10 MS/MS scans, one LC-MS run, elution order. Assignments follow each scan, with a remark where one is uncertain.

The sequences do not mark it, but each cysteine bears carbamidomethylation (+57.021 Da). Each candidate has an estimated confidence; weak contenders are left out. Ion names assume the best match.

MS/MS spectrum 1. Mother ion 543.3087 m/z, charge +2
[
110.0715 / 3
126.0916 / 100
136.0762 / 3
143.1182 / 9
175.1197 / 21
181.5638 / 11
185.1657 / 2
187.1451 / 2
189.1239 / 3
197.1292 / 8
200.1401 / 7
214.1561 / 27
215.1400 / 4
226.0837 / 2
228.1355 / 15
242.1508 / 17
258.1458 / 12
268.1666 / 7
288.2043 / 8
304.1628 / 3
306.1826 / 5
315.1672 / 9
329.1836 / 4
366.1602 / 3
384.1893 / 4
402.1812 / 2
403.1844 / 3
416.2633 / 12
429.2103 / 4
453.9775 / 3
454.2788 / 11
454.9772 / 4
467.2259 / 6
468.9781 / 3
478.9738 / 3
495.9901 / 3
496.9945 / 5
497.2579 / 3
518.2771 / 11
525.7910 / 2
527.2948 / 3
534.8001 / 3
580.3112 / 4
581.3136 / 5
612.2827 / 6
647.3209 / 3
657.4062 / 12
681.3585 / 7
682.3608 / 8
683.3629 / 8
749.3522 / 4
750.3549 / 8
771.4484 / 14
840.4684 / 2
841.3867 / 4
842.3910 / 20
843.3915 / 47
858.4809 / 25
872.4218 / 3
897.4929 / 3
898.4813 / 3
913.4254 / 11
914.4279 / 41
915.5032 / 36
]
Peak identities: 126.09: Imm-K(ac)-NH3, 143.12: a1, 175.12: y1, 200.14: a2, 228.14: b2, 288.20: y2, 315.17: b3, 416.26: y3, 429.21: b4, 527.29: y4-NH3, 534.80: prec-NH3(2+), 657.41: y5, 771.45: y6, 840.47: y7-H2O, 858.48: y7, 897.49: y8-H2O, 898.48: y8-NH3, 915.50: y8
Candidates:
1. K(ac)GSNLQQIR: 99%
Bonds covered: 7 of 8
Organism: Saccharomyces cerevisiae
Observed mass: 1084.603 Da
Termini: one end was not made by the enzyme

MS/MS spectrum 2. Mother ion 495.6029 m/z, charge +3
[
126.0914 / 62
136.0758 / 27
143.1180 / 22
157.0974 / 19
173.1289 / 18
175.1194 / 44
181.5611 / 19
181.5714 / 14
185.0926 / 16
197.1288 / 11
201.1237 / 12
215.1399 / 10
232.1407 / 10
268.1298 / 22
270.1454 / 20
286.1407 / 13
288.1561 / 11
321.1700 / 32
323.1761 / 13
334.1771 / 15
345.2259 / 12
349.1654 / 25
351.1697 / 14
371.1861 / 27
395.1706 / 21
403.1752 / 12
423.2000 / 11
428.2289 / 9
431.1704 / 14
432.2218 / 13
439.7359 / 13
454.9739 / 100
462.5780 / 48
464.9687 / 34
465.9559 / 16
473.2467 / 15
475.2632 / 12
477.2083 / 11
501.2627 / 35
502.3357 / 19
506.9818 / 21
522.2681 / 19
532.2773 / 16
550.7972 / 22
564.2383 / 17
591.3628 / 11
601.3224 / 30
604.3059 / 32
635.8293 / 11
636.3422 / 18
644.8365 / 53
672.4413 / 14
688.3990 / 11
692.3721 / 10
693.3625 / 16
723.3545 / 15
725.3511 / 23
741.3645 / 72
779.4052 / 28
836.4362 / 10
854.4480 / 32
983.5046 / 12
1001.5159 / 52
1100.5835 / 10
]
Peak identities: none
Candidates: unassigned
Observed mass: 1483.787 Da

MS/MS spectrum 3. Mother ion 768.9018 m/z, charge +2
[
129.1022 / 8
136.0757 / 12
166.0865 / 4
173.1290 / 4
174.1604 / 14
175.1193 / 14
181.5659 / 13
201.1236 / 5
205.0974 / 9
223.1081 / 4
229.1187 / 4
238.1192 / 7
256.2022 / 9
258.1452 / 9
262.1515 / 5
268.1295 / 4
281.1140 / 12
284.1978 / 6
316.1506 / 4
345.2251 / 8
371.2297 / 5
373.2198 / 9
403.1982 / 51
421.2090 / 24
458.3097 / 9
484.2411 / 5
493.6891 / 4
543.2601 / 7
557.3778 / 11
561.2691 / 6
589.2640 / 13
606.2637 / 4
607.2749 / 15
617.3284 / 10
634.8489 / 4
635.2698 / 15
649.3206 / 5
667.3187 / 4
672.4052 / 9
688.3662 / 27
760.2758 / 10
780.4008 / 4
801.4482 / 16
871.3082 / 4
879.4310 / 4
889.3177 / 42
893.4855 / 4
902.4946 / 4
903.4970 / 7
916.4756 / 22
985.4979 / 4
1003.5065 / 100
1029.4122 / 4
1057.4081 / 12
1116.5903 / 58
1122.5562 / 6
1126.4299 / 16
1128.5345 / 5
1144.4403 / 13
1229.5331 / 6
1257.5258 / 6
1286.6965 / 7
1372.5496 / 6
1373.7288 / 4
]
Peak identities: 136.08: Imm-Y, 173.13: LS-CO internal, 175.12: y1, 201.12: LS internal, 223.11: a2, 256.20: K(ac)L-CO internal, 258.15: SK(ac) internal, 284.20: K(ac)L internal, 316.15: LSD internal, 345.23: y2, 371.23: SK(ac)L internal, 403.20: b3-H2O, 421.21: b3, 458.31: y3, 557.38: y4, 634.85: y10-H2O(2+), 672.41: y5, 801.45: y6, 916.48: y7, 985.50: y8-H2O, 1003.51: y8, 1116.59: y9, 1286.70: y10, 1373.73: y11
Candidates:
1. YSK(ac)LSDEDVLK(ac)R: 90%
Bonds covered: 11 of 11
Organism: Saccharomyces cerevisiae
Observed mass: 1535.789 Da

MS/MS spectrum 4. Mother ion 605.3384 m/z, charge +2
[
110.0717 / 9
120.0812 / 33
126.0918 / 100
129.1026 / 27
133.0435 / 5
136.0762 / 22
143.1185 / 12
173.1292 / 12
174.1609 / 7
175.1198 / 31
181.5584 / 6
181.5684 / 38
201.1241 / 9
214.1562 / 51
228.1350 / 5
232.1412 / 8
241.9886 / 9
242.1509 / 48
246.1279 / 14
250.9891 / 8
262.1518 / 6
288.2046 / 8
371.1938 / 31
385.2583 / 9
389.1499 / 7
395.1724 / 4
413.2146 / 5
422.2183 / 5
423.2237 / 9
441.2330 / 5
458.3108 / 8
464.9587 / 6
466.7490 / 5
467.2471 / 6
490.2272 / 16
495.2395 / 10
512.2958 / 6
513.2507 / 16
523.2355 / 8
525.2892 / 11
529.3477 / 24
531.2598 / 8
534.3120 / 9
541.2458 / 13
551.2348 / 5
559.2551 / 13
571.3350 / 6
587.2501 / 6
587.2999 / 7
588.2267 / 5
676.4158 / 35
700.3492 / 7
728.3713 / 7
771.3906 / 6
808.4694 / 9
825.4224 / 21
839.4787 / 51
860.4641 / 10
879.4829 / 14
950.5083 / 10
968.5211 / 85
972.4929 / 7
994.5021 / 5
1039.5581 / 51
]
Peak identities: 120.08: Imm-F, 126.09: Imm-K(ac)-NH3, 136.08: Imm-Y, 143.12: a1, 175.12: y1, 214.16: a2, 242.15: b2, 288.20: y2, 371.19: b3, 458.31: y3, 529.35: y4, 676.42: y5, 839.48: y6, 950.51: y7-H2O, 968.52: y7, 1039.56: y8
Candidates:
1. K(ac)AEYFAK(ac)LR: 90%
Bonds covered: 8 of 8
Organism: Saccharomyces cerevisiae
Observed mass: 1208.662 Da

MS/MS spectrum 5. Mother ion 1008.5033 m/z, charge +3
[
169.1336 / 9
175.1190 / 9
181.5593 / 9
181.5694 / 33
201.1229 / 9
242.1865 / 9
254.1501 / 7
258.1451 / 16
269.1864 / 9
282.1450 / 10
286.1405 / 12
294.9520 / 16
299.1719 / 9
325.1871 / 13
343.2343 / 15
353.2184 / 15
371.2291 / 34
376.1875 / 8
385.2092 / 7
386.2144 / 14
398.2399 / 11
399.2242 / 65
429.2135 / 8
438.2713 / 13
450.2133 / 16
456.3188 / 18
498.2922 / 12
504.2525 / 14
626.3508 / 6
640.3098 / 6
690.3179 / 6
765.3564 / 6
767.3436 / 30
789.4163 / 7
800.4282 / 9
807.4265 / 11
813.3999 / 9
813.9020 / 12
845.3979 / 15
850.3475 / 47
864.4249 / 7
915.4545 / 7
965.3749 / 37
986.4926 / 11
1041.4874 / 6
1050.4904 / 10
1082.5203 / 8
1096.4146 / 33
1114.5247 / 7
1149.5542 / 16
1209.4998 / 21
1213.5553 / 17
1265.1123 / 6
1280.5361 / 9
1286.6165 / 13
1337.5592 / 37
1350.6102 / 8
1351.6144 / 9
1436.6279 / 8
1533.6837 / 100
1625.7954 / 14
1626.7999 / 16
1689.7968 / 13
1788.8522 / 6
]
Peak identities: 175.12: y1, 201.12: a2, 286.14: ADV internal, 371.23: a3, 376.19: FVE internal, 385.21: DK(ac)V internal, 386.21: y4-CH4SO, 398.24: K(ac)VQ internal, 399.22: b3, 450.21: y4, 498.29: b4, 626.35: b5, 640.31: PELHY internal, 765.36: y7, 800.43: y8-CH4SO, 813.40: y15-CH4SO(2+), 813.90: y15-CH4SO(2+)+i, 845.40: y15(2+), 864.42: y8, 915.45: y9-CH4SO, 986.49: y10-CH4SO, 1050.49: y10, 1082.52: y19-CH4SO(2+), 1114.52: y19(2+), 1149.55: y11-CH4SO, 1213.56: y11, 1286.62: y12-CH4SO, 1350.61: y12, 1351.61: y12+i, 1625.80: y15-CH4SO, 1626.80: y15-CH4SO+i, 1689.80: y15, 1788.85: y16-CH4SO
Candidates:
1. LDK(ac)VQK(ac)FVEYPELHYADVTVDAGM(ox)R: 85%
2. another sequence or form: 15%
Bonds covered: 12 of 24
Organism: Saccharomyces cerevisiae
Observed mass: 3022.488 Da

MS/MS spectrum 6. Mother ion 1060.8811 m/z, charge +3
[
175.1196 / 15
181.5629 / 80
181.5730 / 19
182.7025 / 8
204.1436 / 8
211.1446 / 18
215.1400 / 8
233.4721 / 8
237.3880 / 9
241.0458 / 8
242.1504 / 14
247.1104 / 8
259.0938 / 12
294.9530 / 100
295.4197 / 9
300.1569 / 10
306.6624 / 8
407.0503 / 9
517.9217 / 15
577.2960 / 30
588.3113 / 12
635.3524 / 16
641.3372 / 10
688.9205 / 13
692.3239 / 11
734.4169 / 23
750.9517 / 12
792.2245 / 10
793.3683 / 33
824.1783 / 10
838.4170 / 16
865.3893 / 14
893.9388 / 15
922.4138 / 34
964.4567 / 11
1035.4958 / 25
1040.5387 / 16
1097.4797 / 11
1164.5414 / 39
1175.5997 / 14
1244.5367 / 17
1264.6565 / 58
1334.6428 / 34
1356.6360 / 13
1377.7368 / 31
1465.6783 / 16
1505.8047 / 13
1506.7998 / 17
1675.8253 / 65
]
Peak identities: 175.12: y1, 211.14: PL internal, 242.15: K(ac)A internal, 300.16: K(ac)E internal, 577.30: y5, 588.31: b11-H2O(2+), 635.35: b6, 641.34: PLMK(ac)E internal, 692.32: y6, 734.42: b7, 793.37: y7, 838.42: y14(2+), 893.94: y15-NH3(2+), 922.41: y8, 1035.50: y9, 1164.54: y10, 1175.60: b11-H2O, 1264.66: b12, 1334.64: y11, 1377.74: b13, 1465.68: y12, 1505.80: b14, 1506.80: b14+i, 1675.83: y14
Candidates:
1. VVDIAHVDSSK(ac)AIQPLMK(ac)ELETDTTEAR: 90%
Bonds covered: 14 of 27
Organism: Saccharomyces cerevisiae
Observed mass: 3179.621 Da

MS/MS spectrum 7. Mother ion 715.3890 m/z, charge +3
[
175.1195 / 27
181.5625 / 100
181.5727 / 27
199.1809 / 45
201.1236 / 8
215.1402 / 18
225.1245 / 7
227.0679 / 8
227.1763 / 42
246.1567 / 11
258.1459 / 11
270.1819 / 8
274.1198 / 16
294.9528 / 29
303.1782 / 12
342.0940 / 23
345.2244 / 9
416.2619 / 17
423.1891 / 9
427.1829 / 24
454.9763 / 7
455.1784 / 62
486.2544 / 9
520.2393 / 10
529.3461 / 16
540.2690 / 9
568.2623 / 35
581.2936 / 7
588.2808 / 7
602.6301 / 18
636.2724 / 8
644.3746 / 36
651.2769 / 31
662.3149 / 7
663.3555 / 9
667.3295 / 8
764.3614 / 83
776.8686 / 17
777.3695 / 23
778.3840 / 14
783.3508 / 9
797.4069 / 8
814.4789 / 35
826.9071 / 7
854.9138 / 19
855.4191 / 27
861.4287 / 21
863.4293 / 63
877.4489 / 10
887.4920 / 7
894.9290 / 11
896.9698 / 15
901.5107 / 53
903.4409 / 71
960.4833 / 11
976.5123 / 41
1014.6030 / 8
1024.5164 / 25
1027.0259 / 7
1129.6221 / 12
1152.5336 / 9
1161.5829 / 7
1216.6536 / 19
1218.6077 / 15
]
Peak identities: 175.12: y1, 215.14: a2, 225.12: b2-H2O, 303.18: y2, 416.26: y3, 486.25: ESVK(ac) internal, 529.35: y4, 540.27: b5-H2O, 644.37: y5, 797.41: b7-H2O, 814.48: y6, 901.51: y7, 976.51: b17-H2O(2+), 1014.60: y8, 1129.62: y9, 1216.65: y10
Candidates:
1. ELESVK(ac)SLSDLSK(ac)DLLQR: 90%
Bonds covered: 10 of 17
Organism: Saccharomyces cerevisiae
Observed mass: 2143.145 Da

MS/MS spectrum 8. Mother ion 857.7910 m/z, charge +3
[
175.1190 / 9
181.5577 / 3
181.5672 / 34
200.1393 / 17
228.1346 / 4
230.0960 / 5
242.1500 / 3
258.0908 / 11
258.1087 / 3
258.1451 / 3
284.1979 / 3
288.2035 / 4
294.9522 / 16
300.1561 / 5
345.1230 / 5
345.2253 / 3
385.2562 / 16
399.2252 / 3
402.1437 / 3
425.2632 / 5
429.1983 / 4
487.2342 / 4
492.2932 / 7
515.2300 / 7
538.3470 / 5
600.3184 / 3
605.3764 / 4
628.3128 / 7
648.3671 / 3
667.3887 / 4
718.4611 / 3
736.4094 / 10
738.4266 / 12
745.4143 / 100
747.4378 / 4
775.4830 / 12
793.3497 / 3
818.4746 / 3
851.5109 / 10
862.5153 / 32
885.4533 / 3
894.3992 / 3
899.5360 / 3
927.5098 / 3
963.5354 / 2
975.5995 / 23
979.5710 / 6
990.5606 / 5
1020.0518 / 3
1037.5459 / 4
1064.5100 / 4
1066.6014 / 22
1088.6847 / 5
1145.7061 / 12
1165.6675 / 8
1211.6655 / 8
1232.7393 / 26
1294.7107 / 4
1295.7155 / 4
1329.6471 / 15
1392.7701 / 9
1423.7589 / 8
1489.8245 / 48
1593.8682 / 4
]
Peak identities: 175.12: y1, 258.11: b3-H2O, 288.20: y2, 425.26: y3, 538.35: y4, 667.39: y5, 738.43: y6, 851.51: y7, 927.51: y15(2+), 979.57: y8, 1020.05: y17(2+), 1066.60: y9, 1165.67: y10, 1294.71: y11, 1295.72: y11+i, 1423.76: y12, 1593.87: y13
Candidates:
1. SSTSK(ac)NAFLK(ac)EEVSQLAELHLR: 90%
Bonds covered: 15 of 21
Organism: Saccharomyces cerevisiae
Observed mass: 2570.351 Da

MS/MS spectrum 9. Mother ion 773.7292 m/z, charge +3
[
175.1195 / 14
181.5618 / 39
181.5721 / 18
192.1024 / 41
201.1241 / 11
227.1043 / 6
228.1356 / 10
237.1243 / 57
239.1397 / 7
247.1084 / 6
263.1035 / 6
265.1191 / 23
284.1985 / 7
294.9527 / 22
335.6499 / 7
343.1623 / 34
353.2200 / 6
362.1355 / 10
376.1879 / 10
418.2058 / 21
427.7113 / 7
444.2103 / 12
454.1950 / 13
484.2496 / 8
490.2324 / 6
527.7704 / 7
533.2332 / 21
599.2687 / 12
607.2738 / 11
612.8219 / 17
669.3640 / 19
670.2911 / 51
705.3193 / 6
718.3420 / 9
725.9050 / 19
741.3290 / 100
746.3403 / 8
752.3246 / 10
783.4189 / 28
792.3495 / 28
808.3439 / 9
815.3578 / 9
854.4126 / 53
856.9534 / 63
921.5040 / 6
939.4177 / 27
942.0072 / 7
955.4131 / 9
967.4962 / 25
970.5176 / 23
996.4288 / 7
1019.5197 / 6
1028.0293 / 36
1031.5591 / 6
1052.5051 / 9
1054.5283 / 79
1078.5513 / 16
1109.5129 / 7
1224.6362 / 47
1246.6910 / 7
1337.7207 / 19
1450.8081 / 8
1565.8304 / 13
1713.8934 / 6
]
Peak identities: 175.12: y1, 201.12: SL internal, 228.14: GK(ac) internal, 237.12: a2, 247.11: b2-H2O, 263.10: FD internal, 265.12: b2, 284.20: LK(ac) internal, 335.65: y5(2+), 343.16: DGK(ac) internal, 362.14: b3-H2O, 376.19: FDL internal, 418.21: y3, 427.71: y7(2+), 444.21: TDGK(ac) internal, 484.25: y8(2+), 490.23: DGK(ac)F internal, 527.77: y9(2+), 533.23: y4, 607.27: b5, 612.82: y10(2+), 669.36: y11(2+), 670.29: y5, 725.91: y12(2+), 741.33: y6, 783.42: y13(2+), 854.41: y7, 856.95: y14(2+), 942.01: y15(2+), 967.50: y8, 970.52: y16(2+), 1019.52: y17-NH3(2+), 1028.03: y17(2+), 1054.53: y9, 1078.55: y18(2+), 1224.64: y10, 1337.72: y11, 1450.81: y12, 1565.83: y13
Candidates:
1. YTDGK(ac)FDLLK(ac)SLIAHDNER: 90%
Bonds covered: 17 of 18
Organism: Saccharomyces cerevisiae
Observed mass: 2318.166 Da

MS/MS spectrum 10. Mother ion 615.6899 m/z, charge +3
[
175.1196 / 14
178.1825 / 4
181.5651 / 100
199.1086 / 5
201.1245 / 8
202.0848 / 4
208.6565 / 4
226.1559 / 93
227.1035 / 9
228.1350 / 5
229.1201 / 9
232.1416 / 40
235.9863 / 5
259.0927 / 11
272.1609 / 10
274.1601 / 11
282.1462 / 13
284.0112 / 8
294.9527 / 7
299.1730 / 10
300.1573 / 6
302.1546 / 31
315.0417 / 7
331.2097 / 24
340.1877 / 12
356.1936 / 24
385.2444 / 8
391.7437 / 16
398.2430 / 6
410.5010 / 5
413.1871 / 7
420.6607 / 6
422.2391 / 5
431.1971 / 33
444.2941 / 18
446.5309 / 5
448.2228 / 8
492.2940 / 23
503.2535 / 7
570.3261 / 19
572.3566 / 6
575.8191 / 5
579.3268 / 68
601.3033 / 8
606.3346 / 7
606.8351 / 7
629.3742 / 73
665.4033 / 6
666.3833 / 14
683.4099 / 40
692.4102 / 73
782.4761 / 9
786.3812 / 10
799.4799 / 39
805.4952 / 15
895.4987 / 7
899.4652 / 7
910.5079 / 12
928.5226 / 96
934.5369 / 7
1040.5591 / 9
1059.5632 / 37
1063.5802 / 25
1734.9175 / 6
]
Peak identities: 175.12: y1, 272.16: b2, 299.17: IAN internal, 385.24: b3, 391.74: b7(2+), 398.24: ANIV internal, 492.29: y3, 570.33: b5, 579.33: y4, 665.40: b6-H2O, 666.38: b6-NH3, 683.41: b6, 692.41: y5, 782.48: b7, 805.50: y6, 934.54: y7, 1040.56: b9, 1063.58: y8
Candidates:
1. TK(ac)IANIVEEIISFK(ac)R: 85%
2. another sequence or form: 15%
Bonds covered: 11 of 14
Organism: Saccharomyces cerevisiae
Observed mass: 1844.048 Da

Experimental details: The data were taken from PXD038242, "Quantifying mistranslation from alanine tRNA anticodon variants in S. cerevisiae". The sample originates from Saccharomyces cerevisiae. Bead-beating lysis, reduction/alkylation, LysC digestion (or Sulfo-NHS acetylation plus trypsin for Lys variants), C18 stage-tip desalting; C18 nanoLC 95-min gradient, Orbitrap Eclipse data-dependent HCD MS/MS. The sample: material: cells; medium: medium lacking leucine and uracil. Enzymatic digestion was performed using trypsin. Fragment spectra were generated by HCD and measured on Orbitrap Eclipse.